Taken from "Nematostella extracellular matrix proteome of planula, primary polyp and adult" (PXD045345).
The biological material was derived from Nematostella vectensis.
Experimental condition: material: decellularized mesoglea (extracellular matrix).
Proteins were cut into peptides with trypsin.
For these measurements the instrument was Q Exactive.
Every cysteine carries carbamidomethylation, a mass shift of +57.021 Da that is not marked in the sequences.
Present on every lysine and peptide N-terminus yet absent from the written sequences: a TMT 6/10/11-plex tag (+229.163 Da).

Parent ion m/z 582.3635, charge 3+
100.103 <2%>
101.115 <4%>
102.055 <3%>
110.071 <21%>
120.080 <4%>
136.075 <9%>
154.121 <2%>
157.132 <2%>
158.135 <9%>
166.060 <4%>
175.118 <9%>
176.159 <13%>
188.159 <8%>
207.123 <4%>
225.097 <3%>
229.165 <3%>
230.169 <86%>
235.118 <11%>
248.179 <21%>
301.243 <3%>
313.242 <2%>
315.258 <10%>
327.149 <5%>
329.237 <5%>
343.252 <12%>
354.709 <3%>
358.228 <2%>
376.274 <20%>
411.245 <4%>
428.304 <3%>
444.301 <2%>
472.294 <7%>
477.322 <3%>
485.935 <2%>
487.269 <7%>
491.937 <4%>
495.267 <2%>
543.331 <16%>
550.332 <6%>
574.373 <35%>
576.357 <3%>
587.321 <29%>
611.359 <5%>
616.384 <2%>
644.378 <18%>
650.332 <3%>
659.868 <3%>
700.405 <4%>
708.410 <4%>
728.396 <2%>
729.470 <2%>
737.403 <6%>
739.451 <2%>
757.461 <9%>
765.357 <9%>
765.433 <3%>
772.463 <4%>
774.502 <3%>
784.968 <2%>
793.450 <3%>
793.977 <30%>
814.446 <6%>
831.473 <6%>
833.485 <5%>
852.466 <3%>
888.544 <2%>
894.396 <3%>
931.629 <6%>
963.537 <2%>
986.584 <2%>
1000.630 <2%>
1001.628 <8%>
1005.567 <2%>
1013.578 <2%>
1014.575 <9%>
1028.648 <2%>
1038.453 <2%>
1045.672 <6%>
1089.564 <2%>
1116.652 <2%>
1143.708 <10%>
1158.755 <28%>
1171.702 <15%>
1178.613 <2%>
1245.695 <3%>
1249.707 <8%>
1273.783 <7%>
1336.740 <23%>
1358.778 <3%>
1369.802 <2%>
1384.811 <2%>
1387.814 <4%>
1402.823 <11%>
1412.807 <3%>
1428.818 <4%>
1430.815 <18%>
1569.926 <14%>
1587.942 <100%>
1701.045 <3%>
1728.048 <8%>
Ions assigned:
  376.274 y1
  477.322 y2
  574.373 y3
  931.629 y4
  1045.672 y5
  1158.755 y6
  1273.783 y7
  1402.823 y8
  343.252 b1
  472.294 b2
  587.321 b3
  700.405 b4
  814.446 b5
  1171.702 b6
  1369.802 b8
  1028.648 y5-NH3
  1384.811 y8-H2O
  315.258 a1
  444.301 a2
  1143.708 a6
  576.357 p-H2O^3
  102.055 imm E
  230.169 tag ion
Best hit: IEDLNKPTK
Estimated probability: 0.99
Could also be: none
Modified residues: only the fixed ones | Elemental formula: C70[13C]12H140N15[15N]3O22 | Calculated mass: 1744.0703 Da | Source protein: Succinate dehydrogenase [ubiquinone] iron-sulfur subunit, mitochondrial (NEMVEDRAFT_v1g181975, A7RU24) | Location: 119-127